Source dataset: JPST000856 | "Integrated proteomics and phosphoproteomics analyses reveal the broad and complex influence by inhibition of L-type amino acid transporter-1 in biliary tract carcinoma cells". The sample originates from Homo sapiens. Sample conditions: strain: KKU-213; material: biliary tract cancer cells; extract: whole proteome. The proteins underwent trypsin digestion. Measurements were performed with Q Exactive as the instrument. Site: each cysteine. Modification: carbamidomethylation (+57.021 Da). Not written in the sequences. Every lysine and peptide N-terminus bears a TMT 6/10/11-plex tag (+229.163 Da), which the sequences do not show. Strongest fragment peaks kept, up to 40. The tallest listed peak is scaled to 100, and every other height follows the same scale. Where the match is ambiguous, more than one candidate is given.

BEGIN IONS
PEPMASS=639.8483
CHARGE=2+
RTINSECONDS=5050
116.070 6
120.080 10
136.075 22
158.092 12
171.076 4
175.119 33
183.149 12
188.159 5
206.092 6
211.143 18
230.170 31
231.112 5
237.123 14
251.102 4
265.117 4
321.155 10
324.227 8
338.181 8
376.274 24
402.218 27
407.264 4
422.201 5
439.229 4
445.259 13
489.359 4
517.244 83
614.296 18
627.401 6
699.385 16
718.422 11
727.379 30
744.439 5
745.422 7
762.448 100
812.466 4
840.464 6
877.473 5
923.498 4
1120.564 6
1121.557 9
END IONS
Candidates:
1. GDDPLLTYR (99%)
Mods: only the fixed ones; Precursor error: +0.1 ppm; Share of listed intensity explained: 80%; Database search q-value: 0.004; Protein's organism: Homo sapiens; Peptide ends: one end was not made by the enzyme; Order not fixed by the main ion series: G1-D2
What each peak is:
175.119  y(1)
338.181  y(2)
439.229  y(3)
762.448  y(6)
877.473  y(7)
402.218  b(2)
517.244  b(3)
614.296  b(4)
727.379  b(5)
840.464  b(6)
158.092  y(1)-NH3
321.155  y(2)-NH3
422.201  y(3)-NH3
744.439  y(6)-H2O
745.422  y(6)-NH3
923.498  b(7)-H2O
699.385  a(5)
812.466  a(6)
183.149  int PL-CO
211.143  int PL
237.123  int TY-CO
265.117  int TY
324.227  int PLL
136.075  imm(Y)
230.170  intact tag